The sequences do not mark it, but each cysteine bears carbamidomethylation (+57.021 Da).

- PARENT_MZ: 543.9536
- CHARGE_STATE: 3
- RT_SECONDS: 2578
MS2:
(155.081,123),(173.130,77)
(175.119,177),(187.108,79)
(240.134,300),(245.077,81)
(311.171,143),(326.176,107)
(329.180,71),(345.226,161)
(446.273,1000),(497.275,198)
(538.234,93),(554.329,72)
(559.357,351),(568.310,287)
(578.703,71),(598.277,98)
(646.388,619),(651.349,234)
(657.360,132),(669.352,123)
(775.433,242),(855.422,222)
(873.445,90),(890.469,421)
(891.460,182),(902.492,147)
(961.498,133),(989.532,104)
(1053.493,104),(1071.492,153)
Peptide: KEPAAATADESITVAR [99%]
Molecular formula: C68H116N20O26
Theoretical neutral mass: 1628.8370 Da
Matched intensity: 79%
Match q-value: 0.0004
Source protein: Aminoacyl tRNA synthase complex-interacting multifunctional protein 1 (BV898_08160, A0A1W0WRC2)
Location: 190-205
Taxon: Hypsibius exemplaris
Marked peaks: 175.119 = y1, 345.226 = y3, 446.273 = y4, 559.357 = y5, 646.388 = y6, 775.433 = y7, 890.469 = y8, 961.498 = y9, 497.275 = b5, 568.310 = b6, 669.352 = b7, 855.422 = b9, 1071.492 = b11, 240.134 = b2-H2O, 651.349 = b7-H2O, 326.176 = b7-H2O(2+), 1053.493 = b11-H2O, 245.077 = internal-DE, 311.171 = internal-PAAA

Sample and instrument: The study covers Ramazzottius varieornatus and Hypsibius exemplaris. Enzymatic digestion was performed using trypsin. The measurements used Orbitrap Exploris 480 as the mass spectrometer and HCD for fragmentation.